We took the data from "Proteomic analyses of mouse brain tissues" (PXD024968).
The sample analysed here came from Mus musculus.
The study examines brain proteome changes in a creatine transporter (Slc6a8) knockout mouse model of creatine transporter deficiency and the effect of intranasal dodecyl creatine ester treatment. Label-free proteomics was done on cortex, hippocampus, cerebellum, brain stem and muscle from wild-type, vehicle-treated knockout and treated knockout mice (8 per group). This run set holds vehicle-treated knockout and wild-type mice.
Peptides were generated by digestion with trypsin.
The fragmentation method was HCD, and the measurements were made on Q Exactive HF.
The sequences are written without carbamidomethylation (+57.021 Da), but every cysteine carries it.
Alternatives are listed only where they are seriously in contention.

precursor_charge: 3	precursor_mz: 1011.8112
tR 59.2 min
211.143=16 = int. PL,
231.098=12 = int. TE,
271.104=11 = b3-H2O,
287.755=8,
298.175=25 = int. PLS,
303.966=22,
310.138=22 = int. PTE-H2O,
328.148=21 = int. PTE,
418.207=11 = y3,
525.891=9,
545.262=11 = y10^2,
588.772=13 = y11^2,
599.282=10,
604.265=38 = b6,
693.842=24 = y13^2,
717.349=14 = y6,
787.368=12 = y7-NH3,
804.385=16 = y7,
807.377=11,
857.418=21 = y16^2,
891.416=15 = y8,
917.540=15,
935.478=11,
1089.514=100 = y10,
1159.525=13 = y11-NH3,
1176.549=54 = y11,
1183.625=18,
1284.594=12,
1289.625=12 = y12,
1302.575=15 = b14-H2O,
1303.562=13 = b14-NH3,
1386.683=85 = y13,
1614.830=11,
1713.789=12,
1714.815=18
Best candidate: SNSVDTGPSSSLSTPTEPLSPTSSLGEERN
Match probability: 90%
Calculated monoisotopic mass: 3032.4058 Da
Intensity explained: 79%
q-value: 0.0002
Source protein: Glycogen [starch] synthase, muscle (Gys1, Q9Z1E4)
Taxon: Mus musculus
Residues the ladder does not order: S1-T6, G7-T14, P15-E17, P21-T22, L25-E27, E28-N30